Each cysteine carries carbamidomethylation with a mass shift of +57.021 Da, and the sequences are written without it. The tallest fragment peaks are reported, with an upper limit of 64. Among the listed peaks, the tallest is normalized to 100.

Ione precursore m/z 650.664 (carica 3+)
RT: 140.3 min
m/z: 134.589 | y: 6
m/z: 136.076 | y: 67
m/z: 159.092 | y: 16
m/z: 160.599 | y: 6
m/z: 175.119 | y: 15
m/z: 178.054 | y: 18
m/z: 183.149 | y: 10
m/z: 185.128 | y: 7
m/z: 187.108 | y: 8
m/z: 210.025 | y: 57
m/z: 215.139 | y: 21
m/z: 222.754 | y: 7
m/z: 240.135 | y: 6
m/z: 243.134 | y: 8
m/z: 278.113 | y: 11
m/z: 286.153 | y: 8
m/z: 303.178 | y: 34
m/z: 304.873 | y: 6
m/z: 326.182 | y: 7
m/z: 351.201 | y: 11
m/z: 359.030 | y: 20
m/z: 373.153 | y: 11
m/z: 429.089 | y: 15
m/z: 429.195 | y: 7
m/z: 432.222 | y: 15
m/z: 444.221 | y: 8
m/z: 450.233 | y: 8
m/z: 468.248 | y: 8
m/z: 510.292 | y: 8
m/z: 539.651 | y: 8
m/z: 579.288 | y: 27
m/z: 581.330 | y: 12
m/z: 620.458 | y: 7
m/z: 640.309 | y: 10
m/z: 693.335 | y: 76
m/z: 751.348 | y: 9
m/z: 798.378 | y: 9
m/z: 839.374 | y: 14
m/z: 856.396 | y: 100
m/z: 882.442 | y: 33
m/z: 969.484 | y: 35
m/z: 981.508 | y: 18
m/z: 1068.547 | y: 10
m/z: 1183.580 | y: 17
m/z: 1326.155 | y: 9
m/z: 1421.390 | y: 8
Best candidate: LEGPIAWDVLYNFEQR
Conf.: confident, 99%
Modified residues: none; Bonds covered: 12 of 15; Stretches of unproven order: L1-E2, G3-I5
Peak labels: imm. Y 136.076 | imm. W 159.092 | y1+ 175.119 | internal IA 185.128 | a2+ 215.139 | b2+ 243.134 | internal YN 278.113 | y2-NH3+ 286.153 | y2+ 303.178 | internal AWD 373.153 | y3+ 432.222 | b5+ 510.292 | y4+ 579.288 | b6+ 581.330 | y5+ 693.335 | y6-NH3+ 839.374 | y6+ 856.396 | b8+ 882.442 | y7+ 969.484 | b9+ 981.508 | y8+ 1068.547 | y9+ 1183.580

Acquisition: Taxonomy: Arabidopsis thaliana. The peptides come from proteins digested with trypsin. The peptides were measured on Q Exactive.